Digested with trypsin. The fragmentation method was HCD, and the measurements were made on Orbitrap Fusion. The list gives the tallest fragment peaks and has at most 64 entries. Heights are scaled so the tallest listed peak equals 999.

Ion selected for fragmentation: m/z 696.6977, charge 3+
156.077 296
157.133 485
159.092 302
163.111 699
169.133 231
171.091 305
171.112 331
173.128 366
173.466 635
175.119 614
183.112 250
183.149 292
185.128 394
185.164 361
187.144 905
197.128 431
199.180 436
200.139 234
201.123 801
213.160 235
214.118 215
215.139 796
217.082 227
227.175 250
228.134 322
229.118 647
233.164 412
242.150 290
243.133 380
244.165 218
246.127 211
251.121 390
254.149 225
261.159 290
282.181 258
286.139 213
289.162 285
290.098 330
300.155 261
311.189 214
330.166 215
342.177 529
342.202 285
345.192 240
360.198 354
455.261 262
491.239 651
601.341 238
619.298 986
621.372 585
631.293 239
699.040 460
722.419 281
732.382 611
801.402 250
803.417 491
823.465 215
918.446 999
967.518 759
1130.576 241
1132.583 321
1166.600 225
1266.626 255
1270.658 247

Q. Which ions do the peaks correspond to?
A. {"175.119": "y1", "289.162": "y2", "360.198": "y3", "491.239": "y4", "246.127": "y4++", "619.298": "y5", "732.382": "y6", "803.417": "y7", "918.446": "y8", "1132.583": "y10", "214.118": "b2", "342.177": "b3", "455.261": "b4", "300.155": "int LDA", "330.166": "int TLD"}

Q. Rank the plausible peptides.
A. VNQIGTLTETLDAIQMANR 99%

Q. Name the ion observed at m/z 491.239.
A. Peak at m/z 491.239, assigned y4: the last 4 residues (MANR), charge 1+.

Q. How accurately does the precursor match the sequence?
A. Error +1.5 ppm vs. calculated m/z 696.6966.

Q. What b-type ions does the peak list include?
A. b2, b3 and b4.

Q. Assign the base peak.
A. m/z: 918.446 | Ion: y8 | Description: the last 8 residues (DAIQMANR), charge 1+